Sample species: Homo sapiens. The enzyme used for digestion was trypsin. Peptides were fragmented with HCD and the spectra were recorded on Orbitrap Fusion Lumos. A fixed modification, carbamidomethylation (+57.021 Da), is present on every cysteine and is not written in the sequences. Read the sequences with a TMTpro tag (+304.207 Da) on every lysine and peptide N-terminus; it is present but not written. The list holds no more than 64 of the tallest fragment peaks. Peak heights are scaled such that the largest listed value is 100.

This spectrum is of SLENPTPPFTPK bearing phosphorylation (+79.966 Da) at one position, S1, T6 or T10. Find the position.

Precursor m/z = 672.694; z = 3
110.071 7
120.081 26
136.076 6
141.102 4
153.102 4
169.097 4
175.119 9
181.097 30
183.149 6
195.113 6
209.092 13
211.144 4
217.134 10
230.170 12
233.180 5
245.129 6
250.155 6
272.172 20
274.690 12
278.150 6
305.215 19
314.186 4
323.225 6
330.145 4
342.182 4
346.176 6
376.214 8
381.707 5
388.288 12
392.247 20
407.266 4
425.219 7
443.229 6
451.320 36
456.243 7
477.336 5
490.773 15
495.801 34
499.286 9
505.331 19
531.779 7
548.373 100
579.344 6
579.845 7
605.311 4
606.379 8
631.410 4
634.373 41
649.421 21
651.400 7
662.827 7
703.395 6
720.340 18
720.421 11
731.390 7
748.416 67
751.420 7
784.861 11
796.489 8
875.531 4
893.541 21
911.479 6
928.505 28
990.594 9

Localized to T6: SLENPT(+79.97)PPFTPK. On the basis of y6^2+ at 495.801, y3 at 649.421 and y5 at 893.541, the site that fits is T6, not T10. There is a fit between b1 at 392.247, b3 at 634.373 and b4 at 748.416 and T6, and none between b1 at 392.247, b3 at 634.373 and b4 at 748.416 and S1.

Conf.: firm
Ions assigned:
120.08  imm. F
195.11  internal PP
217.13  internal PF-CO
245.13  internal PF
274.69  y2^2+
305.22  whole tag
342.18  internal PPF
346.18  internal PFT
392.25  b1
443.23  internal PPFT
451.32  y1
477.34  a2
495.80  y6^2+
505.33  b2
548.37  y2
606.38  a3
631.41  y3-H2O
634.37  b3
649.42  y3
720.42  a4
731.39  b4-NH3
748.42  b4
796.49  y4
875.53  y5-H2O
893.54  y5
928.51  b6-H3PO4
990.59  y6